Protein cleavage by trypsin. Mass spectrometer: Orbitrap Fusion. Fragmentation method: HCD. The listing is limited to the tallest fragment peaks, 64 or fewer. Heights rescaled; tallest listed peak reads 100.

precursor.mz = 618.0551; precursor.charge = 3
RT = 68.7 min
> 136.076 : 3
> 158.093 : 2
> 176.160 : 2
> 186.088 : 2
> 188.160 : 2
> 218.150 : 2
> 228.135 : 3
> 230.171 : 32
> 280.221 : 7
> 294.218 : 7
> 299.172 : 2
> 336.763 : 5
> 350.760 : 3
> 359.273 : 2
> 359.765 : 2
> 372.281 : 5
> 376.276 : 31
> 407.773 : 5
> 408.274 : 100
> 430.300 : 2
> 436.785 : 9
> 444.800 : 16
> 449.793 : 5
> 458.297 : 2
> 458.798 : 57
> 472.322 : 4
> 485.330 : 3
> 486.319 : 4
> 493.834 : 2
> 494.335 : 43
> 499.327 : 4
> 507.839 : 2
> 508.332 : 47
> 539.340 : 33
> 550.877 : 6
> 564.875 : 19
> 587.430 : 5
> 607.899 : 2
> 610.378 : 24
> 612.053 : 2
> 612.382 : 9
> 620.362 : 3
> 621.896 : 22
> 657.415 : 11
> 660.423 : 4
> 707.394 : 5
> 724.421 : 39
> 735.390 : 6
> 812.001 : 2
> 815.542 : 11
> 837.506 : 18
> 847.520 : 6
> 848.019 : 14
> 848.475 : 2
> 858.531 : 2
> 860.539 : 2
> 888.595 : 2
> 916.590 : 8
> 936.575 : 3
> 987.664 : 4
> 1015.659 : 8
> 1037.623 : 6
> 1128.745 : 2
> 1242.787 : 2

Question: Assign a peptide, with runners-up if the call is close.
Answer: [+229.1629]-K[+229.1629]LDTVINAYK[+229.1629] [99%]

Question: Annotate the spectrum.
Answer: 136.076 immonium Y, 158.093 internal NA-CO, 186.088 internal NA, 228.135 internal IN, 230.171 cleaved tag, 294.218 b1 2+, 299.172 internal INA, 350.760 b2 2+, 376.276 y1, 408.274 b3 2+, 449.793 b4-H2O 2+, 458.798 b4 2+, 499.327 b5-H2O 2+, 508.332 b5 2+, 539.340 y2, 564.875 b6 2+, 587.430 b1, 610.378 y3, 612.053 precursor-H2O 3+, 612.382 precursor-NH3 3+, 621.896 b7 2+, 657.415 b8 2+, 707.394 y4-NH3, 724.421 y4, 815.542 b3, 837.506 y5, 888.595 a4, 916.590 b4, 936.575 y6, 987.664 a5, 1015.659 b5, 1037.623 y7, 1128.745 b6, 1242.787 b7

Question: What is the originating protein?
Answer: ATP synthase subunit O, mitochondrial (ATPsynO, Q24439), residues 116 to 125; number of other genes with the same peptide: 1.

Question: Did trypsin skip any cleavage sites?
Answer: 1: after K1.

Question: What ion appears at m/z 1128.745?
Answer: The ion at m/z 1128.745 is b6, corresponding to the first 6 residues (KLDTVI), charge 1+.

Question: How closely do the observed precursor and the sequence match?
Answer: Theoretical m/z 618.0552; mass error -0.2 ppm.